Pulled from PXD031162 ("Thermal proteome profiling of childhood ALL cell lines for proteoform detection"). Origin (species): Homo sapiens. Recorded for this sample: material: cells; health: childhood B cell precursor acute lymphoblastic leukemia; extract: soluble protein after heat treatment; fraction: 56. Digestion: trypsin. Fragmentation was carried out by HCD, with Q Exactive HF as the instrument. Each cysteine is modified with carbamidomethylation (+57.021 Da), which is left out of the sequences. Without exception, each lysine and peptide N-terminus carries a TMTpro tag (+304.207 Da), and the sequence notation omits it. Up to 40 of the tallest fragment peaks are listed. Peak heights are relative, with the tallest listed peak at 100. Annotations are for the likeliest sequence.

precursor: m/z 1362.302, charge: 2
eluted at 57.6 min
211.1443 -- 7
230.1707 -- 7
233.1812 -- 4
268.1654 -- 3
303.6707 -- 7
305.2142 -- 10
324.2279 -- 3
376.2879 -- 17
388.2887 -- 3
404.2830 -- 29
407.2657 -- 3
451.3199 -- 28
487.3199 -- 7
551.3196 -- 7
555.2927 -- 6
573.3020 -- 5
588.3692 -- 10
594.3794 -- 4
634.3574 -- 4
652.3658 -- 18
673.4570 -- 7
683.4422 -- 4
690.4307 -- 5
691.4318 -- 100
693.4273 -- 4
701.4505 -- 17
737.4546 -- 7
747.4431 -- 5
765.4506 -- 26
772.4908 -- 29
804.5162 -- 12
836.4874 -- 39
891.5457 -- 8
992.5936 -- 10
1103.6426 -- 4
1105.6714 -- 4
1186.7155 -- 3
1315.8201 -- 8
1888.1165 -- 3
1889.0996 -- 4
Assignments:
  451.32 y1
  594.38 y2
  691.43 y3
  804.52 y4
  891.55 y5
  992.59 y6
  1105.67 y7
  1315.82 y9
  737.45 y11(2+)
  1888.12 y15
  404.28 b1
  551.32 b2
  652.37 b3
  765.45 b4
  836.49 b5
  1103.64 b8
  487.32 b2-CH4SO
  588.37 b3-CH4SO
  634.36 b3-H2O
  701.45 b4-CH4SO
  747.44 b4-H2O
  772.49 b5-CH4SO
  1186.72 b9-CH4SO
  376.29 a1
  211.14 internal PL
  268.17 internal PGL
  324.23 internal PLL
  573.30 internal PGLFGT
  305.21 whole tag
Candidates:
1. VM(+15.99)TIAPGLFGTPLLTSLPE(+14.02)K: probable
PTMs: oxidation on M2 and methylation on E19
Formula: C114[13C]14H213N23[15N]4O34S
Theoretical neutral mass: 2722.5840 Da
Explained intensity: 89%
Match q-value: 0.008
Protein: 3-hydroxyacyl-CoA dehydrogenase type-2 (HSD17B10, Q99714)
Residues: 193-212
Organism: Homo sapiens
Measured neutral mass: 2722.589 Da
Order not fixed by the main ion series: P6-L8, G10-T11, P12-L13